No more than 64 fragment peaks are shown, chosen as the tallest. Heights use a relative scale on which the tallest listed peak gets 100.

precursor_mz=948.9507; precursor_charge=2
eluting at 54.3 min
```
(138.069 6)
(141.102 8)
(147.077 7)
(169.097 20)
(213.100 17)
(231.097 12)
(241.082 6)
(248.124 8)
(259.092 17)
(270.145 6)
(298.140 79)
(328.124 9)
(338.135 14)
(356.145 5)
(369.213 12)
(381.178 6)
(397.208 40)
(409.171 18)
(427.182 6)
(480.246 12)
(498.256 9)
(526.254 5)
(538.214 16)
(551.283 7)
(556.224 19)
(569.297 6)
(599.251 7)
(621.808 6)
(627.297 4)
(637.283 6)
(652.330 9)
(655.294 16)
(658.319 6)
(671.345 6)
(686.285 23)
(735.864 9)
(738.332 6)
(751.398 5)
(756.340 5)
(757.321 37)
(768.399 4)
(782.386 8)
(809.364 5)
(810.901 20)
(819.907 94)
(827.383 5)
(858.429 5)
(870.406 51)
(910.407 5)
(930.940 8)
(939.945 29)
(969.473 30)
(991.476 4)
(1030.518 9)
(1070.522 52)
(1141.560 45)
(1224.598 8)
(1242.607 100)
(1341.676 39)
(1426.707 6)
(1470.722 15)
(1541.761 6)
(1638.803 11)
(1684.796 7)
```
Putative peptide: EEPAEVTATVLASRDDHG (prob. 0.99)
Modified residues: none
Elemental formula: C78H125N23O32
Calculated mass: 1895.8861 Da
Intensity explained: 88%
Bonds covered: 14 of 17
Protein's organism: Homo sapiens
Precursor neutral mass: 1895.887 Da
Stretches of unproven order: R14-D15, H17-G18
Peak assignments: y2 +HG 213.100, y3 +D 328.124, y5 +RD 599.251, y6 +S 686.285, y7 +A 757.321, y8 +L 870.406, y9 +V 969.473, y10 +T 1070.522, y11 +A 1141.560, y12 +T 1242.607, y12++ 621.808, y13 +V 1341.676, y13++ 671.345, y14 +E 1470.722, y14++ 735.864, y15 +A 1541.761, y16 +P 1638.803, y16++ 819.907, b2 +EE 259.092, b3 +P 356.145, b4 +A 427.182, b5 +E 556.224, b6 +V 655.294, b7 +T 756.340, b8 +A 827.383, b16 1684.796, y12-H2O 1224.598, y16-H2O++ 810.901, b2-H2O 241.082, b3-H2O 338.135, b4-H2O 409.171, b5-H2O 538.214, b6-H2O 637.283, b7-H2O 738.332, b8-H2O 809.364, b9-H2O 910.407, a2 231.097, a6 627.297, p-H2O++ 939.945, int PA-CO 141.102, int PA 169.097, int EPA 298.140, int PAEV 397.208, int PAEVT 498.256, int PAEVTA 569.297

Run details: The material is from Homo sapiens. Conditions of this sample: material: EBV-transformed B cell line, HLA-DQ peptidome. Which protease was used? None; the peptides were measured undigested. Instrument and fragmentation method: Q Exactive, HCD.